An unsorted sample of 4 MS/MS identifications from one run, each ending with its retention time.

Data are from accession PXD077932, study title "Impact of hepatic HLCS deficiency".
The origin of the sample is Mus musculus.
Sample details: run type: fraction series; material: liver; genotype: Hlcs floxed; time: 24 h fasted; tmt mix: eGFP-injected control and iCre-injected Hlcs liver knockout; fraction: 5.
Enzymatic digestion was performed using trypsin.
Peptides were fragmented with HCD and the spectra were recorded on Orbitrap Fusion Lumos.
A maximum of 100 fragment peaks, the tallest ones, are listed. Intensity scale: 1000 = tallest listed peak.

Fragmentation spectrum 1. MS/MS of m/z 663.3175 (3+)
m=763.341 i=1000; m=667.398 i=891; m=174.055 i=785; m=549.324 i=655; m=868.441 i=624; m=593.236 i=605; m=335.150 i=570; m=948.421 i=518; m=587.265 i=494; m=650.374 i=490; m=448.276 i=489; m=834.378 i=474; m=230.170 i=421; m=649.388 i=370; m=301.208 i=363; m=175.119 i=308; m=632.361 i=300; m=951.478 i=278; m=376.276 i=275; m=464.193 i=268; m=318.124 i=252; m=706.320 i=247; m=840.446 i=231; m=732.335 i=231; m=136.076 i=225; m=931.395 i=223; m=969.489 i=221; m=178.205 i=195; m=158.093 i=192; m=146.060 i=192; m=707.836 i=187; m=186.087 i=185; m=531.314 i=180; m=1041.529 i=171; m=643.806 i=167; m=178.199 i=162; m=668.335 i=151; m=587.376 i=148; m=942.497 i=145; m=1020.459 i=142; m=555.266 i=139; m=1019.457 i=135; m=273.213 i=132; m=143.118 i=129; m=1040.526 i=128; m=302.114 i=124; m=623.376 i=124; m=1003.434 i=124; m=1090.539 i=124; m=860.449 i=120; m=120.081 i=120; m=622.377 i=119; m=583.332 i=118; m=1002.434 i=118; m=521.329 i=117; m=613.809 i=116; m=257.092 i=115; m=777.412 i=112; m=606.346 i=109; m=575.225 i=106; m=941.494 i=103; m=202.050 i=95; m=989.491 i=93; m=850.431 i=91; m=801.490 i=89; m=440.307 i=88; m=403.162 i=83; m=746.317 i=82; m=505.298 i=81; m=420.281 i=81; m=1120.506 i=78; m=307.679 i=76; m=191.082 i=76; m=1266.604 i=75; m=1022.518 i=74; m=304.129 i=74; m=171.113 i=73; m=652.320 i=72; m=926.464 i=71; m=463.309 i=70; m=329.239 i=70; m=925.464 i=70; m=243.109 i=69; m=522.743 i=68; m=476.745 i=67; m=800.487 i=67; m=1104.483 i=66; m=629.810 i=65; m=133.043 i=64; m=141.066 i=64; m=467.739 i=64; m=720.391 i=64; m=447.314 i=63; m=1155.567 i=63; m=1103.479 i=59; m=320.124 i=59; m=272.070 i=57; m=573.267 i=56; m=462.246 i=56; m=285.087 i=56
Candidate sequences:
* [+229.1629]-AFTTW[+31.9898]TANAGIEEC[+57.0215]R	fairly high, 90%
Ion assignments: 120.08 -> immonium F | 133.04 -> immonium C(cam) | 143.12 -> internal GI-CO | 158.09 -> y1-NH3 | 171.11 -> internal GI | 175.12 -> y1 | 186.09 -> internal AN | 230.17 -> whole tag | 243.11 -> internal NAG | 273.21 -> a1 | 301.21 -> b1 | 302.11 -> internal TW[+31.9898]-H2O | 318.12 -> y2-NH3 | 320.12 -> internal TW[+31.9898] | 335.15 -> y2 | 420.28 -> a2 | 448.28 -> b2 | 464.19 -> y3 | 521.33 -> a3 | 531.31 -> b3-H2O | 549.32 -> b3 | 575.23 -> y4-H2O | 593.24 -> y4 | 622.38 -> a4 | 632.36 -> b4-H2O | 650.37 -> b4 | 706.32 -> y5 | 746.32 -> y6-NH3 | 763.34 -> y6 | 834.38 -> y7 | 840.45 -> a5 | 850.43 -> b5-H2O | 868.44 -> b5 | 931.40 -> y8-NH3 | 941.49 -> a6 | 948.42 -> y8 | 951.48 -> b6-H2O | 969.49 -> b6 | 1002.43 -> y9-NH3 | 1003.43 -> y9-NH3 iso1 | 1019.46 -> y9 | 1020.46 -> y9 iso1 | 1022.52 -> b7-H2O | 1040.53 -> b7 | 1103.48 -> y10-NH3 | 1104.48 -> y10-NH3 iso1 | 1120.51 -> y10
RT: 57.6 min

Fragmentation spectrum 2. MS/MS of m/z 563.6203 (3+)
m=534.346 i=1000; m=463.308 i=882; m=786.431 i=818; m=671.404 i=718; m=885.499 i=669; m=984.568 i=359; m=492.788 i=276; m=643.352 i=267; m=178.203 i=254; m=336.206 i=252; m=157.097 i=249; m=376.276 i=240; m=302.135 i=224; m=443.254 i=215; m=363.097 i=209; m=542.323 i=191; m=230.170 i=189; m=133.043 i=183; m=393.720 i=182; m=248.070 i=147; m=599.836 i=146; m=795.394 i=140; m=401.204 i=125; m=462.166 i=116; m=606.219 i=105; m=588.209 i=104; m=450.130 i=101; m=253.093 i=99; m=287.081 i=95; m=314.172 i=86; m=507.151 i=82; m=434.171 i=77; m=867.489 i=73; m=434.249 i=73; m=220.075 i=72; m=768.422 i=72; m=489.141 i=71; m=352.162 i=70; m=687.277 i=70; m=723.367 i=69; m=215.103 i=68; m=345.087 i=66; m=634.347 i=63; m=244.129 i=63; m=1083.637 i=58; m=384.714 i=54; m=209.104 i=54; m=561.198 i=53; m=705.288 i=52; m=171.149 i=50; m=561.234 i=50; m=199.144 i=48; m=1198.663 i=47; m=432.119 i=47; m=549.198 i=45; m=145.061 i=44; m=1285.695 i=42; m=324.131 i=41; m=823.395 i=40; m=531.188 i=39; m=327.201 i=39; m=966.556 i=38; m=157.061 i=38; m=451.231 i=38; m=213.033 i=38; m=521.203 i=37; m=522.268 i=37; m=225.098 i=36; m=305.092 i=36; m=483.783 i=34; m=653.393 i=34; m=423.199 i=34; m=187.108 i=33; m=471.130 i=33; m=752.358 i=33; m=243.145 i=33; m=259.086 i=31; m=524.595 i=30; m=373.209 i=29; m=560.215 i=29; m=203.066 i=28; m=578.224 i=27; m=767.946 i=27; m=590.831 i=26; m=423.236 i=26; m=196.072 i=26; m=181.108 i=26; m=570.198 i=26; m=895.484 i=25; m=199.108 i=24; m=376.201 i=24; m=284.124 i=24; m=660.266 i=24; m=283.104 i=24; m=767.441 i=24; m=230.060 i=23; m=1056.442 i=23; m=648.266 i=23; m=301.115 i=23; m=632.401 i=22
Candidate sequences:
* VGSC[+57.0215]SDVVVDHASK[+229.1629]	high, 99%
Ion assignments: 133.04 -> immonium C(cam) | 145.06 -> internal GS | 157.10 -> b2 | 171.15 -> internal VV-CO | 181.11 -> internal HA-CO | 187.11 -> internal DV-CO | 199.14 -> internal VV | 203.07 -> internal SD | 209.10 -> internal HA | 215.10 -> internal DV | 220.08 -> internal SC[+57.0215]-CO | 225.10 -> internal DH-CO | 230.06 -> internal SC[+57.0215]-H2O | 230.17 -> whole tag | 244.13 -> b3 | 248.07 -> internal SC[+57.0215] | 253.09 -> internal DH | 284.12 -> internal SDV-H2O | 287.08 -> internal GSC[+57.0215]-H2O | 302.14 -> internal SDV | 305.09 -> internal GSC[+57.0215] | 314.17 -> internal DVV | 324.13 -> internal DHA | 327.20 -> y4-H2O²⁺ | 336.21 -> y4²⁺ | 345.09 -> internal C[+57.0215]SD-H2O | 352.16 -> internal VDH | 363.10 -> internal C[+57.0215]SD | 376.28 -> y1 | 384.71 -> y5-H2O²⁺ | 393.72 -> y5²⁺ | 401.20 -> internal SDVV | 423.20 -> internal VDHA | 434.25 -> y6-H2O²⁺ | 443.25 -> y6²⁺ | 450.13 -> internal SC[+57.0215]SD | 451.23 -> internal VVDH | 462.17 -> internal C[+57.0215]SDV | 463.31 -> y2 | 483.78 -> y7-H2O²⁺ | 492.79 -> y7²⁺ | 534.35 -> y3 | 542.32 -> y8²⁺ | 578.22 -> a6 | 588.21 -> b6-H2O | 590.83 -> y9-H2O²⁺ | 599.84 -> y9²⁺ | 606.22 -> b6 | 634.35 -> y10-H2O²⁺ | 643.35 -> y10²⁺ | 653.39 -> y4-H2O | 671.40 -> y4 | 687.28 -> b7-H2O | 705.29 -> b7 | 723.37 -> y11²⁺ | 768.42 -> y5-H2O | 786.43 -> y5 | 795.39 -> y13²⁺ | 867.49 -> y6-H2O | 885.50 -> y6 | 966.56 -> y7-H2O | 984.57 -> y7 | 1083.64 -> y8 | 1198.66 -> y9 | 1285.70 -> y10
RT: 28.2 min

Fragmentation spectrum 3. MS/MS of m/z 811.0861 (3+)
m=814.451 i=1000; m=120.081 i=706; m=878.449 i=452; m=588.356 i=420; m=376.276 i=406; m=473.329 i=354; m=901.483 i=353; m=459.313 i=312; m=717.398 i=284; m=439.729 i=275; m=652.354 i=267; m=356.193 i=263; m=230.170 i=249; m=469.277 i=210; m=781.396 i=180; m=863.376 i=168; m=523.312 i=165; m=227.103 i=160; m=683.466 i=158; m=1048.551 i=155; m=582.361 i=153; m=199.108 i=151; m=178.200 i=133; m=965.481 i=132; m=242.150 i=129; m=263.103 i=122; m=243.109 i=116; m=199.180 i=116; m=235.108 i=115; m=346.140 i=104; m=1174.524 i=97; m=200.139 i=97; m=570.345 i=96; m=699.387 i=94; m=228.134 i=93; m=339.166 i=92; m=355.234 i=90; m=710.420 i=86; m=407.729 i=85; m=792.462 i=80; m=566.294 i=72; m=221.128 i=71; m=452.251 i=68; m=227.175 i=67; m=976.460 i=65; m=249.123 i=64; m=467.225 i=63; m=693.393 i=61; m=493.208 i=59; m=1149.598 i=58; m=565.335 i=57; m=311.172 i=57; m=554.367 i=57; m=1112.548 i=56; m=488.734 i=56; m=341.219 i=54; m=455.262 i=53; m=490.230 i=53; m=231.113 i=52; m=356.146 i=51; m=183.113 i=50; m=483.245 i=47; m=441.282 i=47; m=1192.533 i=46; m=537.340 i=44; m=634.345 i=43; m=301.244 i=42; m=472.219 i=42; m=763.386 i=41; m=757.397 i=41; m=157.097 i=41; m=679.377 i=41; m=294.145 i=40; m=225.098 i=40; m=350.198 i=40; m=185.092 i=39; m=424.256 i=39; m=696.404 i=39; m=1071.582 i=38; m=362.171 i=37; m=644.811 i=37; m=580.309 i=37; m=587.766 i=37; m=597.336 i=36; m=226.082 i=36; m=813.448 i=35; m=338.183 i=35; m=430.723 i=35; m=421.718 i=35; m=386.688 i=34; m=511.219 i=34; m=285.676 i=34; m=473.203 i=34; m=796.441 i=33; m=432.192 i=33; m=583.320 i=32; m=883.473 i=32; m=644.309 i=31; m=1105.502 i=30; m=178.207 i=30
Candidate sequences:
* ILQNIQVFDFTFSPEEM[+15.9949]K[+229.1629]	high, 99%
Ion assignments: 120.08 -> immonium F | 199.18 -> a2 | 227.18 -> b2 | 230.17 -> whole tag | 341.22 -> internal IQV | 355.23 -> b3 | 356.15 -> internal PEE | 356.19 -> internal LQN | 362.17 -> internal VFD | 376.28 -> y1 | 407.73 -> y5-CH4SO²⁺ | 430.72 -> y5-H2O²⁺ | 439.73 -> y5²⁺ | 441.28 -> a4 | 452.25 -> b4-NH3 | 455.26 -> internal NIQV | 459.31 -> y2-CH4SO | 469.28 -> b4 | 483.25 -> y6²⁺ | 490.23 -> internal QVFD | 511.22 -> internal FDFT | 523.31 -> y2 | 554.37 -> a5 | 565.34 -> b5-NH3 | 582.36 -> b5 | 588.36 -> y3-CH4SO | 634.35 -> y3-H2O | 652.35 -> y3 | 693.39 -> b6-NH3 | 710.42 -> b6 | 717.40 -> y4-CH4SO | 763.39 -> y4-H2O | 781.40 -> y4 | 792.46 -> b7-NH3 | 814.45 -> y5-CH4SO | 878.45 -> y5 | 901.48 -> y6-CH4SO | 965.48 -> y6 | 1048.55 -> y7-CH4SO | 1071.58 -> b9 | 1112.55 -> y7 | 1149.60 -> y8-CH4SO
RT: 72.2 min

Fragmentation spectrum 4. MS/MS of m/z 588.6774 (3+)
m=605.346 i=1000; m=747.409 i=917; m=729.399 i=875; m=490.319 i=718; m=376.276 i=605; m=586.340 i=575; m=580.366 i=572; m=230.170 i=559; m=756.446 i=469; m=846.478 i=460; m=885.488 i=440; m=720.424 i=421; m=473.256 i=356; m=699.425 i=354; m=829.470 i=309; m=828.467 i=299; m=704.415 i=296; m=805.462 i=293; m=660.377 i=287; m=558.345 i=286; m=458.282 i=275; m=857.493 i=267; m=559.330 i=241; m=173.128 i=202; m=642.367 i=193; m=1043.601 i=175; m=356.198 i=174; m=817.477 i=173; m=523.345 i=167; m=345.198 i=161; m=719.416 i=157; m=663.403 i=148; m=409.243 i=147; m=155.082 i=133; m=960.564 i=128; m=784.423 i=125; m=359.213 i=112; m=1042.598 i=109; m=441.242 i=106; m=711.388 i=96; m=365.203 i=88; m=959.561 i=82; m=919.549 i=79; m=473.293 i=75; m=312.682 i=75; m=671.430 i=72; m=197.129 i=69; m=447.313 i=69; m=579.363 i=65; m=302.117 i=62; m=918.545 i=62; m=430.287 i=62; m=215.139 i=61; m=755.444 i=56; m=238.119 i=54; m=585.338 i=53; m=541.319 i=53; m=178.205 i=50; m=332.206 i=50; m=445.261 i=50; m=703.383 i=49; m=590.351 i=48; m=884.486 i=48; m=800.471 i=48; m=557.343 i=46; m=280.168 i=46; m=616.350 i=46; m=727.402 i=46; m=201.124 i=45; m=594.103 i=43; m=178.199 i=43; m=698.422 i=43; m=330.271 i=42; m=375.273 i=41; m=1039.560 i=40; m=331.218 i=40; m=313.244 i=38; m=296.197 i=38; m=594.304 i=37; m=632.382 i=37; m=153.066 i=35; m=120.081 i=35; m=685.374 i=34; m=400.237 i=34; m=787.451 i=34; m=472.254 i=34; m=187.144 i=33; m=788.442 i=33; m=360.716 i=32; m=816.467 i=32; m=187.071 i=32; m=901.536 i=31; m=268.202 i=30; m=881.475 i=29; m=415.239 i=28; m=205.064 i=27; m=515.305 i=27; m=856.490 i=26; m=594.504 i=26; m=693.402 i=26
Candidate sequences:
* [+229.1629]-DITTSVLTVN[+0.9840]NK[+229.1629]	high, 99%
Ion assignments: 173.13 -> internal TV-CO | 187.14 -> internal IT-CO | 197.13 -> internal IT-H2O | 201.12 -> internal TV | 215.14 -> internal IT | 230.17 -> whole tag | 345.20 -> b1 | 376.28 -> y1 | 430.29 -> a2 | 458.28 -> b2 | 473.29 -> y2-NH3 | 490.32 -> y2 | 541.32 -> b3-H2O | 559.33 -> b3 | 605.35 -> y3 | 632.38 -> a4 | 642.37 -> b4-H2O | 660.38 -> b4 | 704.42 -> y4 | 719.42 -> a5 | 729.40 -> b5-H2O | 747.41 -> b5 | 787.45 -> y5-H2O | 788.44 -> y5-NH3 | 805.46 -> y5 | 828.47 -> b6-H2O | 829.47 -> b6-H2O iso1 | 846.48 -> b6 | 918.55 -> y6 | 959.56 -> b7 | 1042.60 -> b8-H2O
RT: 58.7 min